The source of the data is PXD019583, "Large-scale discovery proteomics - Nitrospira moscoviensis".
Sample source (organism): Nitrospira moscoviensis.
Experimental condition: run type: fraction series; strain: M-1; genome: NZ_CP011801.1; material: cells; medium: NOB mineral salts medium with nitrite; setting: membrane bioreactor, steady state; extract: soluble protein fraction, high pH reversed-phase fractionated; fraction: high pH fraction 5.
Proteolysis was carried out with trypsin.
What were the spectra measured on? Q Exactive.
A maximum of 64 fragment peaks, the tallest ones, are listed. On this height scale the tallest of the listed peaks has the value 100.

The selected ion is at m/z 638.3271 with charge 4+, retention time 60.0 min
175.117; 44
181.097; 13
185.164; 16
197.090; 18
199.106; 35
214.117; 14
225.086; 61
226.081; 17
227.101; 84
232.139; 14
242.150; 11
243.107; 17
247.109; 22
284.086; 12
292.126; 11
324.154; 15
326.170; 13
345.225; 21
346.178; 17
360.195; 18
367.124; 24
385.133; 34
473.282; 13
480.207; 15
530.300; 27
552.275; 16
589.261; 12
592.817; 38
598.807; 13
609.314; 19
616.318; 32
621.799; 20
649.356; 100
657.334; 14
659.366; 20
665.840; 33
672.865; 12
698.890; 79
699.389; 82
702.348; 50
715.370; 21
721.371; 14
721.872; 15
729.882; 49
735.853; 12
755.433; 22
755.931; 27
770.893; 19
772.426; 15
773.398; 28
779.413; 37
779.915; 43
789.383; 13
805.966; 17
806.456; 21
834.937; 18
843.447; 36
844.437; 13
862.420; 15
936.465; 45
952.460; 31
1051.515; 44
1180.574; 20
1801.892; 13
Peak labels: b(2) 247.109; b(3) 346.178; M(+15.99)VI internal 360.195; y(9)^2 530.300; y(11)^2 616.318; y(12)^2 672.865; b(6) 702.348; y(13)-NH3^2 721.371; y(13)-NH3^2 M+1 721.872; y(13)^2 729.882; y(14)-NH3^2 770.893; y(14)^2 779.413; y(14)^2 M+1 779.915; y(15)-NH3^2 834.937; y(15)^2 843.447; b(17)-NH3^2 952.460
Interpretation: VM(+15.99)VINEYQVNLGDESGRDLVRK
P(correct): 90%
Mods: oxidation on M2
Chemical formula: C108H180N32O37S
Monoisotopic mass: 2549.2908 Da
Precursor mass error: -4.5 ppm
From protein: Putative Fe(2+)-trafficking protein YggX (NITMOv2_1765, A0A0K2GB59)
Protein positions: 46-67
Species: Nitrospira moscoviensis
Residues the ladder does not order: V1-M2, I4-E6, G12-D13, E14-K22